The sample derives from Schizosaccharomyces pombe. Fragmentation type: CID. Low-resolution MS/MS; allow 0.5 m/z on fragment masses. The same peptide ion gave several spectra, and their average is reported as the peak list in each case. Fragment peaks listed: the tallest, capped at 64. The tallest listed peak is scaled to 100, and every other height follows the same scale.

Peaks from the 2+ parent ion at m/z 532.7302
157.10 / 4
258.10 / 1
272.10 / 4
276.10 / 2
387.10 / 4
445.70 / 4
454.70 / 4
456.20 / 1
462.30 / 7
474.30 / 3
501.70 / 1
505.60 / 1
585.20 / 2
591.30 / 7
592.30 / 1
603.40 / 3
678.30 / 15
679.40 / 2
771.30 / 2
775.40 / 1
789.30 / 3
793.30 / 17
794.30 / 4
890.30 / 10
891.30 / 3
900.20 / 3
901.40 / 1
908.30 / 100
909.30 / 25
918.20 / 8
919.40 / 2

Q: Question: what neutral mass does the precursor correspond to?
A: It comes to 1063.446 Da, via (m/z − 1.00728) × 2.

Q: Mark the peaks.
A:
b2 157.10
b3 272.10
y2 276.10
b4 387.10
y7-18^2 445.70
y7^2 454.70
b5-18 456.20
y3 462.30
b5 474.30
b6-18 585.20
y4 591.30
y4 isotope 592.30
b6 603.40
y5 678.30
y5 isotope 679.40
b7-18 771.30
b7 789.30
y6 793.30
y6 isotope 794.30
y7-18 or a8 890.30
b8-18 900.20
y7 908.30
y7 isotope 909.30
b8 918.20

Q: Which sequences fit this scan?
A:
1. GVDDSEWEK, probability 0.99